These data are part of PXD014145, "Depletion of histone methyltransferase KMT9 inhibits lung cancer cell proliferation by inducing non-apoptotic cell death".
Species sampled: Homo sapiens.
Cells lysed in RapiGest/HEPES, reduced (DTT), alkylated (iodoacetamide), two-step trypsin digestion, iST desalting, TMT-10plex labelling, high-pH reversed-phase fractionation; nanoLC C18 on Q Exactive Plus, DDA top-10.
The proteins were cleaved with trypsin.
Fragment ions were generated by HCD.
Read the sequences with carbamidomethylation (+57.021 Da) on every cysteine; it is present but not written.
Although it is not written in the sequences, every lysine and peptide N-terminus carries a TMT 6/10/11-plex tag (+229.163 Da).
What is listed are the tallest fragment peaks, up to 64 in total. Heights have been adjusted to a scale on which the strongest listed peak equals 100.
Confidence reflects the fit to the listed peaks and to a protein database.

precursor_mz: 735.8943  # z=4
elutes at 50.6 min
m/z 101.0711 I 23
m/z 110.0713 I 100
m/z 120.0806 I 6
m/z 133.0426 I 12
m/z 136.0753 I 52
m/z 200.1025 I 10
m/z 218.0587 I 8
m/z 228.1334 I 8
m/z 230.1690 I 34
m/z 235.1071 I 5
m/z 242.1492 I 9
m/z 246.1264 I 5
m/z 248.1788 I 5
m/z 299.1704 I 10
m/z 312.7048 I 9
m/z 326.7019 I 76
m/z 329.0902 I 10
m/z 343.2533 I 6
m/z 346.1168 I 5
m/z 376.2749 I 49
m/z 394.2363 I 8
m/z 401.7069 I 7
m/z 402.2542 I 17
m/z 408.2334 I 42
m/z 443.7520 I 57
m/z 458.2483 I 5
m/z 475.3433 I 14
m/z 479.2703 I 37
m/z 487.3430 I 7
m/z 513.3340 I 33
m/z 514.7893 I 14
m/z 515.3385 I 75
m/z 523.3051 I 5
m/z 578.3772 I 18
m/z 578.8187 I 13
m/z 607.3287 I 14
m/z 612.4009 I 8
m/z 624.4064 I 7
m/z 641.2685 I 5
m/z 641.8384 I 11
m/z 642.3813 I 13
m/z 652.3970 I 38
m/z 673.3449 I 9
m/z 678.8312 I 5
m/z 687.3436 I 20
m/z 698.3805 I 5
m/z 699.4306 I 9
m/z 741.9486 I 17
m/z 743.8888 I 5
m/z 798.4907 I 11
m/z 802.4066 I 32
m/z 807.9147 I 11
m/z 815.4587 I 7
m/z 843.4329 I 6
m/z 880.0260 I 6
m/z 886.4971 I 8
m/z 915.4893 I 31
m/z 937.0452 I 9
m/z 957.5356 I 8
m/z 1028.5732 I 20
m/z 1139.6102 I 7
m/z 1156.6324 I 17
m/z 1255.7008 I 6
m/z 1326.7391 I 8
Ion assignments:
376.2749 y1
513.3340 y2
642.3813 y3
802.4066 y4
401.7069 y4²⁺
915.4893 y5
458.2483 y5²⁺
1255.7008 y8
1326.7391 y9
402.2542 b2
515.3385 b3
652.3970 b4
326.7019 b4²⁺
815.4587 b5
408.2334 b5²⁺
886.4971 b6
443.7520 b6²⁺
957.5356 b7
479.2703 b7²⁺
1028.5732 b8
514.7893 b8²⁺
1156.6324 b9
578.8187 b9²⁺
607.3287 b10²⁺
687.3436 b11²⁺
743.8888 b12²⁺
807.9147 b13²⁺
843.4329 b14²⁺
1139.6102 b9-NH3
678.8312 b11-NH3²⁺
487.3430 a3
624.4064 a4
200.1025 internal AQ
218.0587 internal GC
228.1334 internal VQ
235.1071 internal YA
242.1492 internal LQ
299.1704 internal QAV
346.1168 internal QGC
101.0711 immonium Q
110.0713 immonium H
133.0426 immonium C(cam)
136.0753 immonium Y
230.1690 intact tag
Suggested sequence: TALHYAAAQGCLQAVQILCEHK [99%]
PTMs: only the fixed ones
Theoretical neutral mass: 2939.5515 Da
Backbone bonds with an ion: 18 of 21
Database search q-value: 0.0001
Protein's organism: Homo sapiens
Measured neutral mass: 2939.548 Da